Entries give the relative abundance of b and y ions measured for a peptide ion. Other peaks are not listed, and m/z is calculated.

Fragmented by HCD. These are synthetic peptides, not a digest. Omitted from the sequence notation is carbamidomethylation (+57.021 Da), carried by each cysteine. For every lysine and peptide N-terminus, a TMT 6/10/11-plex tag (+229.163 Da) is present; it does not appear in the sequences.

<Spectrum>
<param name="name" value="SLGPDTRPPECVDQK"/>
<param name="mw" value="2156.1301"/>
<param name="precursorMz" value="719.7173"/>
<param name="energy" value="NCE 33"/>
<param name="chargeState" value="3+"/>
<x>317.202 376.276 430.286 478.772 487.308 504.334 552.781 601.308 619.361 640.346 699.387 718.430 729.882 827.409 835.922 864.433 878.460 920.975 1007.503 1104.556 1201.608</x>
<rel>1200 400 800 800 1000 2099 100 1800 400 400 5898 200 9999 2199 300 800 500 700 200 400 1100</rel>
<annotation>"b(1)" "y(1)" "b(2)" "b(7)++" "b(3)" "y(2)" "y(7)++" "y(8)++" "y(3)" "b(10)++" "b(5)" "y(4)" "y(10)++" "b(13)++" "y(12)++" "y(13)++" "y(5)" "y(14)++" "y(6)" "y(7)" "y(8)"</annotation>
</Spectrum>

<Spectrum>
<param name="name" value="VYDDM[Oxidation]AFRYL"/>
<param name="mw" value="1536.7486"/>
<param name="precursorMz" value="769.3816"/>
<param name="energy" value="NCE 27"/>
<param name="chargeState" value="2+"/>
<x>295.165 329.239 451.266 492.302 598.335 607.329 622.303 669.372 703.834 722.356 816.407 869.391 931.434 940.428 1046.461 1087.497 1209.525</x>
<rel>1100 5000 200 1000 600 8398 5097 600 2199 9999 6098 700 4599 1100 500 500 2300</rel>
<annotation>"y(2)" "b(1)" "y(3)" "b(2)" "y(4)" "b(3)" "b(8)++" "y(5)" "b(9)++" "b(4)" "y(6)" "b(5)" "y(7)" "b(6)" "y(8)" "b(7)" "y(9)"</annotation>
</Spectrum>

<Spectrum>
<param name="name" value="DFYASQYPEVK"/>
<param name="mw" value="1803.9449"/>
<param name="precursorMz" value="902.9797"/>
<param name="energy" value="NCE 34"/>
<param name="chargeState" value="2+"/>
<x>345.197 376.276 475.344 492.266 604.387 655.329 701.440 726.366 813.398 864.503 941.457 992.561 1079.593 1104.520 1150.631 1313.694 1330.615 1429.684 1460.762</x>
<rel>4299 5600 3501 3501 300 3601 9999 3200 1899 2900 3798 400 1300 3100 1100 500 600 400 400</rel>
<annotation>"b(1)" "y(1)" "y(2)" "b(2)" "y(3)" "b(3)" "y(4)" "b(4)" "b(5)" "y(5)" "b(6)" "y(6)" "y(7)" "b(7)" "y(8)" "y(9)" "b(9)" "b(10)" "y(10)"</annotation>
</Spectrum>

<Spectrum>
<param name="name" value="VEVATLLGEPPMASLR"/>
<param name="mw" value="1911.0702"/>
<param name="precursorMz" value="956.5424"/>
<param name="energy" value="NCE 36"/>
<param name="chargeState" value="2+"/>
<x>175.119 288.203 329.239 375.235 446.272 458.281 557.350 628.387 674.365 729.434 771.418 842.518 900.461 955.603 957.482 1012.624 1070.566 1141.667 1183.650 1284.698 1355.735 1454.804 1583.846 1737.966</x>
<rel>1100 100 1500 200 200 3999 2500 2400 300 2900 9999 2400 400 1899 2600 1300 2099 3300 1200 1899 2600 1600 1899 300</rel>
<annotation>"y(1)" "y(2)" "b(1)" "y(3)" "y(4)" "b(2)" "b(3)" "b(4)" "y(6)" "b(5)" "y(7)" "b(6)" "y(8)" "b(7)" "y(9)" "b(8)" "y(10)" "b(9)" "y(11)" "y(12)" "y(13)" "y(14)" "y(15)" "b(15)"</annotation>
</Spectrum>

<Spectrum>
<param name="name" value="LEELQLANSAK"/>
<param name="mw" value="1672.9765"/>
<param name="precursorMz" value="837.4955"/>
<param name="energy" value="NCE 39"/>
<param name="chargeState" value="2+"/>
<x>343.254 376.276 447.313 472.297 534.345 601.339 648.388 714.424 719.425 832.509 842.482 955.566 960.568 1026.603 1073.652 1140.646 1202.694 1227.678 1298.715 1331.737</x>
<rel>5400 6601 3100 6401 3798 9999 4299 5898 5698 3899 9198 3899 2300 2500 1500 1300 1200 800 500 1200</rel>
<annotation>"b(1)" "y(1)" "y(2)" "b(2)" "y(3)" "b(3)" "y(4)" "b(4)" "y(5)" "y(6)" "b(5)" "b(6)" "y(7)" "b(7)" "y(8)" "b(8)" "y(9)" "b(9)" "b(10)" "y(10)"</annotation>
</Spectrum>

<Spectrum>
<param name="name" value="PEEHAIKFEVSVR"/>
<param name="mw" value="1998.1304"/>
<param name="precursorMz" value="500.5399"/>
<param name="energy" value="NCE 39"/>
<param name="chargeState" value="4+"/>
<x>175.119 274.187 361.687 397.206 421.920 456.266 460.288 470.943 472.284 513.957 546.980 547.332 558.312 585.308 589.330 603.874 609.014 632.377 639.393 707.922 722.367 736.399 772.443 793.404 836.965</x>
<rel>3300 500 8998 2800 1500 4199 1899 400 800 500 200 4699 700 9999 1000 6401 200 200 7402 400 1000 1700 200 500 200</rel>
<annotation>"y(1)" "y(2)" "b(4)++" "b(5)++" "b(7)+++" "b(2)" "y(4)" "b(8)+++" "y(10)+++" "b(9)+++" "b(10)+++" "y(7)++" "y(12)+++" "b(3)" "y(5)" "y(8)++" "b(12)+++" "b(7)++" "y(9)++" "y(10)++" "b(4)" "y(6)" "y(11)++" "b(5)" "y(12)++"</annotation>
</Spectrum>